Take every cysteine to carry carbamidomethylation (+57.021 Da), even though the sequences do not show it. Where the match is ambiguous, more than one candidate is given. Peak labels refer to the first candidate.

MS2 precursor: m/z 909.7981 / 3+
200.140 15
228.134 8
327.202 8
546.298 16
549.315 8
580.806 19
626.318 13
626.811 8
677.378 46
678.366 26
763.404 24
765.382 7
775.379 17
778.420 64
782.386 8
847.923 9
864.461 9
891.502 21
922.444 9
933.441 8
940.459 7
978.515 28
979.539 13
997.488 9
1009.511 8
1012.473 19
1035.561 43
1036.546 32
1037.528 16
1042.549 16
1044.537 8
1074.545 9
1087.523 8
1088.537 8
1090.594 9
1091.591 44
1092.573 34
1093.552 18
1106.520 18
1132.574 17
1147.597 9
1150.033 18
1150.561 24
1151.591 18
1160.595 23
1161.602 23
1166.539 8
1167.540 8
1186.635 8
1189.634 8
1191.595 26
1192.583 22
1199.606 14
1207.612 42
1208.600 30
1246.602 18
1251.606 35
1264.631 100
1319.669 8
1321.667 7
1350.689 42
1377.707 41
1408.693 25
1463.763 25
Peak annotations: y4 549.32, y6 +GA 677.38, y7 +T 778.42, y8 +L 891.50, y10 +GS 1035.56, y12 +GD 1207.61, y13 +G 1264.63, y14 +I 1377.71, b2 +NL 228.13, b3 +V 327.20, b7 763.40, b8 +T 864.46, b9 +N 978.52, b10 +L 1091.59, b10 2+ 546.30, b11 +C 1251.61, b11 2+ 626.32, b12 +V 1350.69, b13 +I 1463.76, y11-H2O 1132.57, y13-H2O 1246.60, y23-NH3 2+ 1192.58, b10-NH3 1074.55, a2 200.14
Candidate: NLVQ[+0.9840]HGITNLCVIGGDGSLTGANIFR (90%)
Modifications: deamidation on Q4
Molecular formula: C117H191N35O38S
Share of listed intensity explained: 54%
Cleavages seen: 15 of 25
From protein: ATP-dependent 6-phosphofructokinase, liver type (PFKL, P17858)
Protein positions: 104-129
Protein's organism: Homo sapiens
Precursor neutral mass: 2726.372 Da

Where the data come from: The sample originates from Homo sapiens. Experimental condition: run type: fraction series; material: cell lysate tryptic digest; method: 2D SCX-RP UHPLC-MS/MS, long gradients; fraction: SCX 500 mM salt step. How were the ions fragmented? By HCD.